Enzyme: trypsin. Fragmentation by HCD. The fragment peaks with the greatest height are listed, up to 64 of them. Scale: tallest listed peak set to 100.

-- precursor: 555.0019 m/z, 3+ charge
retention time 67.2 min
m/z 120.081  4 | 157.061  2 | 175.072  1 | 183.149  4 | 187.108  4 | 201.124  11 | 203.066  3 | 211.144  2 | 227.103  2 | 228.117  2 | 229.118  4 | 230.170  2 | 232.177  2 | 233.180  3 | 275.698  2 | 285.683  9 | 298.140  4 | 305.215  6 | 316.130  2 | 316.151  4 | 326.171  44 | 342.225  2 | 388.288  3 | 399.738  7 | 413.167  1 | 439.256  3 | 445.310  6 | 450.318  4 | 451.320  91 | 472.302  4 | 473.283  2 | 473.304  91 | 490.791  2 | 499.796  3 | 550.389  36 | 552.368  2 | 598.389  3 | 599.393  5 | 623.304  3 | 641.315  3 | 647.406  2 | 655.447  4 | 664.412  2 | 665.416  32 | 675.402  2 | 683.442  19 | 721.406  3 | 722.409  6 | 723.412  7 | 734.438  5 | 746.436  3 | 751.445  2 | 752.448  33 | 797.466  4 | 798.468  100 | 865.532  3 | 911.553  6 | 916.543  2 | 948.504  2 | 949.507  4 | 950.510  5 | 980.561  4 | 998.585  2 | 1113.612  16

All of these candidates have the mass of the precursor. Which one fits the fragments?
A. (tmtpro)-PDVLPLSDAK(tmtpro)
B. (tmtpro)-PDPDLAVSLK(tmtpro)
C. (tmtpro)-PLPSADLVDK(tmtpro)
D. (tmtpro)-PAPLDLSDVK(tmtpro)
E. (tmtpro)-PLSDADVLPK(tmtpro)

It's D: (tmtpro)-PAPLDLSDVK(tmtpro). Matched b and y ions per candidate: 1 for A, 1 for B, 3 for C, 13 for D and 1 for E.

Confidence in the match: near certain, 99%
What each peak is: 798.47 b5, 451.32 y1, 473.30 b2, 326.17 int. PLD, 550.39 y2, 752.45 y4, 665.42 y3, 683.44 b4, 1113.61 b8, 201.12 int. LS, 911.55 b6, 305.22 whole tag, 445.31 a2, 734.44 y4-H2O, 298.14 int. DLS-H2O, 229.12 int. LD, 980.56 y6, 655.45 a4, 183.15 int. PL-CO, 316.15 int. DLS, 865.53 y5, 641.32 int. PLDLSD, 203.07 int. SD, 439.26 int. PLDL, 275.70 y2 2+, 647.41 y3-H2O, 211.14 int. PL, 998.59 b7, 175.07 int. SD-CO